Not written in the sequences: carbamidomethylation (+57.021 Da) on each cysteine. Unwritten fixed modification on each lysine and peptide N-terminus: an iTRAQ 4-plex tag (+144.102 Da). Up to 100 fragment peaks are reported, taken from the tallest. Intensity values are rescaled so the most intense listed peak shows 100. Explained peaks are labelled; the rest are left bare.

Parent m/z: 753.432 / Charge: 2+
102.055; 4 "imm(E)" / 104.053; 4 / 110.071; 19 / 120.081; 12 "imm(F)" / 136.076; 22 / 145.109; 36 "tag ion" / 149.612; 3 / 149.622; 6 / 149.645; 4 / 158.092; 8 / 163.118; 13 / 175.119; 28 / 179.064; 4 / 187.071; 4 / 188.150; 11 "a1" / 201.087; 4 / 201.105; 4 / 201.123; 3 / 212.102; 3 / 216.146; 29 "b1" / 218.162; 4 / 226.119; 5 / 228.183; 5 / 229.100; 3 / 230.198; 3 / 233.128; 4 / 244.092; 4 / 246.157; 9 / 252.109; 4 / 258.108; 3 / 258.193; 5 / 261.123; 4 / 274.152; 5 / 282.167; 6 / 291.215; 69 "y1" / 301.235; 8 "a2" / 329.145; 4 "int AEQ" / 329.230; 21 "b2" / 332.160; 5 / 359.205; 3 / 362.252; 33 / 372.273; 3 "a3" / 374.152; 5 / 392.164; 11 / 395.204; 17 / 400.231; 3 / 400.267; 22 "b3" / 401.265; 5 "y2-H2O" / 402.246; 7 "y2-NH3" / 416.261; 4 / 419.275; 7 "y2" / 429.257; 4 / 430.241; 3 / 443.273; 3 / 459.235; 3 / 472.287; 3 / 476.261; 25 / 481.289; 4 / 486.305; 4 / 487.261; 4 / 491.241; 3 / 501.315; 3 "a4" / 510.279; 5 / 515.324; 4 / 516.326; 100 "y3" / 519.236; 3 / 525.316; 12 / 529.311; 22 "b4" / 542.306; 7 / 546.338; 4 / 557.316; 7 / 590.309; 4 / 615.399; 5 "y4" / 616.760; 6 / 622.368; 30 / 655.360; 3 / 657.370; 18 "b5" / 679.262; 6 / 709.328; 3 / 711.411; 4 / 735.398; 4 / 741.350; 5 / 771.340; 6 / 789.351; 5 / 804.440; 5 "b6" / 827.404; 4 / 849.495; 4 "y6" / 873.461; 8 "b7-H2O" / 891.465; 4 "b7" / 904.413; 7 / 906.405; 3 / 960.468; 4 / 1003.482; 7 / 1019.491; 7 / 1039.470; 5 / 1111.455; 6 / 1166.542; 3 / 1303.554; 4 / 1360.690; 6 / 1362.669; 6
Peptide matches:
#1 AIAEQFSVPQK [secure, 99%]
Calculated monoisotopic mass: 1504.8493 Da | Explained intensity: 44% | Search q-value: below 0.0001 | Protein match: Prominin-2 (Prom2, Q3UUY6) | Taxon: Mus musculus | Neutral mass: 1504.849 Da

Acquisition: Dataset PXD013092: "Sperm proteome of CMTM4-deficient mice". The origin of the sample is Mus musculus. The sample: material: sperm; itraq mix: Cmtm4 knockout and wild type. The peptides come from proteins digested with trypsin. Spectra from Q Exactive.